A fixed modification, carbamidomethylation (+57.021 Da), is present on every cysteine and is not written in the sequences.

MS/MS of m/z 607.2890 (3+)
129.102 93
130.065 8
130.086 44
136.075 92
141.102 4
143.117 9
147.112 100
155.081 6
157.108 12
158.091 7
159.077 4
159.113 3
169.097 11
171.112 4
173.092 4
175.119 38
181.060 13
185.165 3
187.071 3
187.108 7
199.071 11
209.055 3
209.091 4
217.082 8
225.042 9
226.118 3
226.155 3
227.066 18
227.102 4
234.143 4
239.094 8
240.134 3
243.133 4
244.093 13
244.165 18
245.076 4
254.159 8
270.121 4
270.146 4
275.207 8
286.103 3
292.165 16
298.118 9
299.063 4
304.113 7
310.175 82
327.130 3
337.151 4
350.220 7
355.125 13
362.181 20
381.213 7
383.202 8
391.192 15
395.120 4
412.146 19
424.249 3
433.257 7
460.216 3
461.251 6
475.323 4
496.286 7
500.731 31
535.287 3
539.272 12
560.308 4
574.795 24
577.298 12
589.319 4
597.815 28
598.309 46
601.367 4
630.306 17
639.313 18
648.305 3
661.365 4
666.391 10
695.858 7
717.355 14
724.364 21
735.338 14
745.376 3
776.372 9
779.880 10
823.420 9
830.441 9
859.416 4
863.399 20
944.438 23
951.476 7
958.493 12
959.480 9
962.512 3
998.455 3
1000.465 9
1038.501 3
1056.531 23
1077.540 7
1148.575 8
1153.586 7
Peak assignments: y1-H2O = 129.102, y1-NH3 = 130.086, y1 = 147.112, a2 = 217.082, b2-H2O = 227.066, b2 = 245.076, y2 = 275.207, b3-H2O = 355.125, b4-H2O = 412.146, y7^2 = 424.249, y4 = 475.323, y9^2 = 539.272, y10^2 = 574.795, y11-H2O^2 = 630.306, y11^2 = 639.313, y12^2 = 695.858, y13^2 = 724.364, y14-NH3^2 = 779.880, y8 = 962.512, y9 = 1077.540, y10 = 1148.575
Candidate: EDQGLEADDEKDSLKK
ID confidence: 0.99
Not ruled out: n/a
Modified residues: none; Mass error: -1.7 ppm; Share of listed intensity explained: 33%

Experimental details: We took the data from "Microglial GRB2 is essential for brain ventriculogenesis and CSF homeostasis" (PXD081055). organism=Mus musculus. The study asks how loss of the adaptor protein GRB2 in microglia affects brain development and cerebrospinal fluid homeostasis. Whole brains from control (Grb2 fl/fl) mice and hydrocephalic mice with microglia-specific Grb2 deletion (Cx3cr1-Cre Grb2 fl/fl) were compared by label-free proteomics. Experimental condition: material: whole brain; genotype: wild type (Grb2 fl/fl control). Protease used: trypsin. The spectra come from Q Exactive Plus, and fragmentation was by HCD.